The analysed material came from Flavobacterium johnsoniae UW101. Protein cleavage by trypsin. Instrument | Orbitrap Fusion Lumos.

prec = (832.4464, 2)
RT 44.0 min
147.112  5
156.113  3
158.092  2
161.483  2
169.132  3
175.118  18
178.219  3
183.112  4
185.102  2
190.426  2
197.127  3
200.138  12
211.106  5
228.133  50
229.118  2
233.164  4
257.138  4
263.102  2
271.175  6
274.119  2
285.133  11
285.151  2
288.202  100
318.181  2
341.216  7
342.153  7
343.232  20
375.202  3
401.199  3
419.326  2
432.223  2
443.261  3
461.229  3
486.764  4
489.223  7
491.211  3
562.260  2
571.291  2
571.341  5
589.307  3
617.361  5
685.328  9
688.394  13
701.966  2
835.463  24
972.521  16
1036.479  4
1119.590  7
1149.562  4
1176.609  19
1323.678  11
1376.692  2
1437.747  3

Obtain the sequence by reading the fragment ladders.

The precursor at m/z 832.4464 with charge 2+ has a neutral mass of 1662.878 Da.

From the C-terminus, the y series, with water plus one proton (19.018) as its origin:
y1 175.118: +156.100 = R
y2 288.202: +113.084 = L/I
y ion 617.361: +329.159 = a gap, not read here
y ion 688.394: +71.033 = A
y ion 835.463: +147.069 = F
y ion 972.521: +137.058 = H
y ion 1119.590: +147.069 = F
y ion 1176.609: +57.019 = G
y ion 1323.678: +147.069 = F
The last y ion falls 340.21 short of MH+, which corresponds to a gap, not read here

b series, N-terminal residue first, counted from a proton (1.007):
b2 228.133: +227.126 = perhaps A + R, or L/I + N, or Q + V (order unknown)
b3 341.216: +113.083 = L/I
b ion 1376.692: +1035.476 = a gap, not read here
From the end of the b ladder to the whole peptide (MH+, less water): 269.18 = perhaps L/I + R (order unknown)

Putting the steps together: [gap 227.126]LFGFHFA[gap 329.159]LR. This is not a full sequence. I and L are not distinguished.

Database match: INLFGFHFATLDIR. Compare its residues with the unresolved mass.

- IN: calculated 227.127, observed 227.126
- TLD: calculated 329.159, observed 329.159
The peptide's calculated mass is 1662.888 Da.

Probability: 0.99
Assignments: [(158.09, "y(1)-NH3"), (175.12, "y(1)"), (200.14, "a(2)"), (211.11, "b(2)-NH3"), (228.13, "b(2)"), (229.12, "int(LD)"), (257.14, "int(FH-CO)"), (271.18, "y(2)-NH3"), (285.13, "int(FH)"), (288.20, "y(2)"), (318.18, "int(LFG)"), (341.22, "b(3)"), (342.15, "int(GFH)"), (375.20, "int(NLF)"), (401.20, "int(ATLD)"), (432.22, "int(NLFG)"), (486.76, "y(8)^2"), (489.22, "int(FGFH)"), (617.36, "y(5)"), (688.39, "y(6)"), (835.46, "y(7)"), (972.52, "y(8)"), (1119.59, "y(9)"), (1176.61, "y(10)"), (1323.68, "y(11)"), (1376.69, "b(12)")]